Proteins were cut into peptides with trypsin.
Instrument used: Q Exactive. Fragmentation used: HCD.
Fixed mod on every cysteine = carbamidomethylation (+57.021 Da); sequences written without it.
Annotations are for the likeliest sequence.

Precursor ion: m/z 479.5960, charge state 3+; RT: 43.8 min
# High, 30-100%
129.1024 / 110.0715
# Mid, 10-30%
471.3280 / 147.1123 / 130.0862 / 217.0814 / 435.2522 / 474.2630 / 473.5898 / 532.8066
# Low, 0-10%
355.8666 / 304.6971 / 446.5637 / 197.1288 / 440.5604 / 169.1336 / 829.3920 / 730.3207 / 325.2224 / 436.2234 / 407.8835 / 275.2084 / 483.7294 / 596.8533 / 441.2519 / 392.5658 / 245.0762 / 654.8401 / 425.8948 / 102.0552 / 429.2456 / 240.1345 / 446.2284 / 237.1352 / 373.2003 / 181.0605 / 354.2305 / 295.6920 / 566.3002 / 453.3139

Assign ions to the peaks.
y1 147.1123
y2 275.2084
y4 471.3280
y5^2 304.6971
y6^2 354.2305
y9^2 532.8066
y10^2 596.8533
y11^3 441.2519
b2 245.0762
b6 730.3207
b7 829.3920
b8^2 483.7294
y1-H2O 129.1024
y1-NH3 130.0862
y4-H2O 453.3139
y8-H2O^2 474.2630
a2 217.0814
p-H2O^3 473.5898
int(PV-CO) 169.1336
int(PV) 197.1288
int(VH) 237.1352
int(PVK) 325.2224
imm. E 102.0552
imm. H 110.0715

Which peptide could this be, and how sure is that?
DEKVEEVHPVKK
Confidence: almost certain, 99%